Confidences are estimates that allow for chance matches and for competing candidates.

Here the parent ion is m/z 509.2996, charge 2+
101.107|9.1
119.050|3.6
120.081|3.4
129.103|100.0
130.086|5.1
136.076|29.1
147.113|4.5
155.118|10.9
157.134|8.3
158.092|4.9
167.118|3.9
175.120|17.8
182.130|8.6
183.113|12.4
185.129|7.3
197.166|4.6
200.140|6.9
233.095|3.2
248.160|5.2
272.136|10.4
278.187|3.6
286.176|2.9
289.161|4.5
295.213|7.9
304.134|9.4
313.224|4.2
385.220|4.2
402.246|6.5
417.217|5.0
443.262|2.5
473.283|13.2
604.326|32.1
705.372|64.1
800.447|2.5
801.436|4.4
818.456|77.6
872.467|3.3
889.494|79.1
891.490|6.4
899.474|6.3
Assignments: a(1) = 101.107, internal AL-28 = 157.134, y(1)-17 = 158.092, y(1) = 175.120, b(2)-18 = 182.130, b(2)-17 = 183.113, internal AL = 185.129, b(2) = 200.140, internal TM = 233.095, y(2)-17 = 272.136, internal ALT = 286.176, y(2) = 289.161, b(3)-18 = 295.213, internal TMA = 304.134, b(3) = 313.224, y(3)-17 = 385.220, y(3) = 402.246, internal ALTM = 417.217, y(4) = 473.283, y(5) = 604.326, y(6) = 705.372, y(7)-18 = 800.447, y(7)-17 = 801.436, y(7) = 818.456, y(8)-17 = 872.467, y(8) = 889.494
Candidates, best first:
#1 KALTMALNR: 99%
PTMs: none
Molecular formula: C43H80N14O12S
Calculated monoisotopic mass: 1016.5801 Da
Precursor error: +4.5 ppm
Share of listed intensity explained: 68%
Neutral mass: 1016.585 Da
Residues the ladder does not order: none

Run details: Sample details: material: cell pellet. Peptides were produced with trypsin as the protease. Instrument for these spectra: Q Exactive.